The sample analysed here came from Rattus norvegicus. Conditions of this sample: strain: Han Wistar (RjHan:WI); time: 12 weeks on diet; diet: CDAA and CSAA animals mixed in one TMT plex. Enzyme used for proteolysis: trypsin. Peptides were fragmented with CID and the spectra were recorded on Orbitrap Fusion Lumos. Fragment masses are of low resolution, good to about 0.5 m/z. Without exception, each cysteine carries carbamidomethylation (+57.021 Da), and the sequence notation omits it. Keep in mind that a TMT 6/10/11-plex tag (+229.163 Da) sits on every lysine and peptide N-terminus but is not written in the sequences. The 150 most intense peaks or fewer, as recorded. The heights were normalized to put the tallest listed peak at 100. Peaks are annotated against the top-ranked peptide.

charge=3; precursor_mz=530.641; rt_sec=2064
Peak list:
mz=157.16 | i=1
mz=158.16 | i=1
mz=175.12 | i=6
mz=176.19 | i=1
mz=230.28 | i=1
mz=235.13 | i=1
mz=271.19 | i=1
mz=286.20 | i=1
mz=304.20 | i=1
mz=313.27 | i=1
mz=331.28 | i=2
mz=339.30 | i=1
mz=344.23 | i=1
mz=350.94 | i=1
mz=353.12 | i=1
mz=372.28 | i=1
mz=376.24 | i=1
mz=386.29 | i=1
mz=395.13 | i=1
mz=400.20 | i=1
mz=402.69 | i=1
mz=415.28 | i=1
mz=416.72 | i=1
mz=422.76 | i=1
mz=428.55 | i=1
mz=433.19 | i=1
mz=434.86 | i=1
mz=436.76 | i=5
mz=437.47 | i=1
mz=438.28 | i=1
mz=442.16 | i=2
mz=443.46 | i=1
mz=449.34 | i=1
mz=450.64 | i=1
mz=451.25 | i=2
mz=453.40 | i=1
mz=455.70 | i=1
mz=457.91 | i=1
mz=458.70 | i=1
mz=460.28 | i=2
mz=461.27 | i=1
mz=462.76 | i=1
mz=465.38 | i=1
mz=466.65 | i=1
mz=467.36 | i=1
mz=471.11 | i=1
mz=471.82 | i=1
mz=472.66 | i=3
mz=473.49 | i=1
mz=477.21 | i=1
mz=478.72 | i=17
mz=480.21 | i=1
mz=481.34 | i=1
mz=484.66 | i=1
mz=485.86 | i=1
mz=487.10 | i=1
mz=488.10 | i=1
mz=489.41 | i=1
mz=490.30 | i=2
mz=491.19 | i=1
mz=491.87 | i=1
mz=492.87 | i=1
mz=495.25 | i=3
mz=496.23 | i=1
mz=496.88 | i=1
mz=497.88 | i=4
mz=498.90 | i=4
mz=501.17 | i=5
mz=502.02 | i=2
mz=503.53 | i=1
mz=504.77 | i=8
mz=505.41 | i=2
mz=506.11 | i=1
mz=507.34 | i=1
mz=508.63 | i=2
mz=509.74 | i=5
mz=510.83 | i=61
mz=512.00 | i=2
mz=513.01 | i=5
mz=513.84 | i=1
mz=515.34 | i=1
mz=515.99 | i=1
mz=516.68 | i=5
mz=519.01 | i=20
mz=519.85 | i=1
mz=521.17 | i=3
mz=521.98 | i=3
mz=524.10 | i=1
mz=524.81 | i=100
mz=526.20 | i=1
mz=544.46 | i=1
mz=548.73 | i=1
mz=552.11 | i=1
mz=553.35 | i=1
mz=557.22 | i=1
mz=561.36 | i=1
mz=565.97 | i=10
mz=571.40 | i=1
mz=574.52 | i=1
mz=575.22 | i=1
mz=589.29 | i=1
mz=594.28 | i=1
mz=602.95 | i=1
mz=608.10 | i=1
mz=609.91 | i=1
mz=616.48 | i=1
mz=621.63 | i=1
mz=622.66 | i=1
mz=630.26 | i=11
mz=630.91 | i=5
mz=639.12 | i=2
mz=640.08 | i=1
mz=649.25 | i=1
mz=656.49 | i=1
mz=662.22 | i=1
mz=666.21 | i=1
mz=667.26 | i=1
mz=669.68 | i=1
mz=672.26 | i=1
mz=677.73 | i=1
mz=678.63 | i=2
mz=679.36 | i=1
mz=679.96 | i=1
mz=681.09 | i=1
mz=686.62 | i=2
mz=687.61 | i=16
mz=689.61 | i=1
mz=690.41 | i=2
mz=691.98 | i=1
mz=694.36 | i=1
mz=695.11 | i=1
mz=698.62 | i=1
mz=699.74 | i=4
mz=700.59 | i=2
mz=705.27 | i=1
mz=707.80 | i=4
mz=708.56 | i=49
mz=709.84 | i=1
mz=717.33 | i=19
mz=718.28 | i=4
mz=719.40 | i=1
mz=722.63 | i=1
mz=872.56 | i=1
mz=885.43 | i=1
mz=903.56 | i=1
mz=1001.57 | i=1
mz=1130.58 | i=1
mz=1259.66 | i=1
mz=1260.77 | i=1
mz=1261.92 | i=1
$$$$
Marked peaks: {"175.12": "y1", "331.28": "y2", "436.76": "b3++", "501.17": "b4++", "565.97": "b5++", "630.26": "b6++", "708.56": "b7++", "442.16": "y3-H2O", "524.81": "precursor-H2O+++"}
Suggested sequence: RKEEEERR (prob. 99%)
Monoisotopic mass: 1588.9051 Da | Intensity explained: 40% | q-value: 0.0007 | Order not shown by the fragments: R1-E3